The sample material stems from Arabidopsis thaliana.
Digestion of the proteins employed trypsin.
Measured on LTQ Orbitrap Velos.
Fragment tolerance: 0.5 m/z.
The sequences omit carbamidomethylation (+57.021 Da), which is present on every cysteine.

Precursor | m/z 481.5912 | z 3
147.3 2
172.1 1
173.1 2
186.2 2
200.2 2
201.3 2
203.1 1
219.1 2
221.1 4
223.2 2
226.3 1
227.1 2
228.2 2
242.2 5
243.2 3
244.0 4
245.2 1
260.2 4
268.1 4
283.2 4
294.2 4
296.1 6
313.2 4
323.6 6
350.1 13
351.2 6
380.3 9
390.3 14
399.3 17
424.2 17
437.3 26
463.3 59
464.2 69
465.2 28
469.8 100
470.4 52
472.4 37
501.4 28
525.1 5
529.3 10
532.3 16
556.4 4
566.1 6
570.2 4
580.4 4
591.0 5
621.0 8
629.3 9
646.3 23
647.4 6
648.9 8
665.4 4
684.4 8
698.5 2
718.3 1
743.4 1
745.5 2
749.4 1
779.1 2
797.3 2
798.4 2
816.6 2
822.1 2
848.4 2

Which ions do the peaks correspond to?
y_2 260.2
y_5 532.3
y_6 646.3
y_7++ 380.3
y_8++ 437.3
y_9++ 472.4
y_10++ 501.4
b_2 201.3
b_6 570.2
b_7 684.4
b_8++ 399.3
y_2-H2O 242.2
y_6-NH3 629.3
b_3-H2O 296.1
b_4-H2O 424.2
b_8-H2O++ 390.3
y_6 isotope 647.4

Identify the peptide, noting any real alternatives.
EALQGANLNGSQIK
Match probability: 0.99

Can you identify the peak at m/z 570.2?
Identity of m/z 570.2: b_6 - the first 6 residues (EALQGA), charge 1+.

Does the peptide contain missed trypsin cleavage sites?
Missed cleavages: none.

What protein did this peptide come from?
Flowering time control protein FPA (FPA, Q8LPQ9), residues 71 to 84; number of other genes with the same peptide: 5.

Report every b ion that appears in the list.
b2, b6, b7 and b8.